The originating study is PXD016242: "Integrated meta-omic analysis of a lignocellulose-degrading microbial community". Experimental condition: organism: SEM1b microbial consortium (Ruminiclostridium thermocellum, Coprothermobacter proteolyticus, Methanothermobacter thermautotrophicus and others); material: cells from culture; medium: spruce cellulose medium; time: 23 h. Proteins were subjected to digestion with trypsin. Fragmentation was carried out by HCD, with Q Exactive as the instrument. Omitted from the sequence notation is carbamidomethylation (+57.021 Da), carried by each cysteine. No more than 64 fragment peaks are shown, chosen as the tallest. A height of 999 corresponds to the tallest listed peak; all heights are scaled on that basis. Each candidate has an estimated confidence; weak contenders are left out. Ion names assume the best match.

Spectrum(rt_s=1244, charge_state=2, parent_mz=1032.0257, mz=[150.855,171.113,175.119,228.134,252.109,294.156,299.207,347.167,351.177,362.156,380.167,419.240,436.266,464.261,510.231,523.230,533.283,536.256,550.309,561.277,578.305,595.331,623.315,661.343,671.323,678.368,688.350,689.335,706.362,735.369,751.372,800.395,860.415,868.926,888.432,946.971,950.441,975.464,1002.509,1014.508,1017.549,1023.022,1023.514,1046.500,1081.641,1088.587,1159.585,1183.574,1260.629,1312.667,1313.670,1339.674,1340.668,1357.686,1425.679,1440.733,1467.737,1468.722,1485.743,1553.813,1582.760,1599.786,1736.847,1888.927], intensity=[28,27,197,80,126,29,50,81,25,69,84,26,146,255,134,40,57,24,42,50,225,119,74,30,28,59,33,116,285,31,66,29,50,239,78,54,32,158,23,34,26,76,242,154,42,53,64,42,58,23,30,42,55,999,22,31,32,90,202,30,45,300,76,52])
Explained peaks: {"y1 +R": 175.119, "y3 +GD": 347.167, "y4 +Y": 510.231, "y5 +I": 623.315, "y6 +Q": 751.372, "y7 +H": 888.432, "y8 +S": 975.464, "y9 +A": 1046.500, "y10 +L": 1159.585, "y11 +T": 1260.629, "y12 +P": 1357.686, "y13 +Q": 1485.743, "y14 +N": 1599.786, "y14²⁺": 800.395, "y15 +H": 1736.847, "y15²⁺": 868.926, "y17²⁺ +GV": 946.971, "b2 +GL": 171.113, "b3 +G": 228.134, "b5 +VH": 464.261, "b6 +N": 578.305, "b7 +Q": 706.362, "b10 +PTL": 1017.549, "b11 +A": 1088.587, "b13 +SH": 1312.667, "b14 +Q": 1440.733, "b15 +I": 1553.813, "b18 +YGD": 1888.927, "y12-H2O": 1339.674, "y12-NH3": 1340.668, "y13-H2O": 1467.737, "y13-NH3": 1468.722, "y14-NH3": 1582.760, "y15-NH3²⁺": 860.415, "b6-NH3": 561.277, "b7-H2O": 688.350, "b7-NH3": 689.335, "a5": 436.266, "a6": 550.309, "a7": 678.368, "precursor-H2O²⁺": 1023.022, "precursor-NH3²⁺": 1023.514, "internal HN": 252.109, "internal GVH": 294.156, "internal VHN": 351.177, "internal HNQ": 380.167, "b13+i": 1313.670}
Match: GLGVHNQPTLASHQIYGDR 0.99
Chemical formula: C89H139N29O28 | Theoretical neutral mass: 2062.0344 Da | Mass error: +1.2 ppm | Explained intensity: 89% | Cleavages seen: 16 of 18 | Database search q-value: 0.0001 | Protein: Coenzyme F420 hydrogenase subunit alpha (frhA, P19496) | Species: Methanothermobacter thermautotrophicus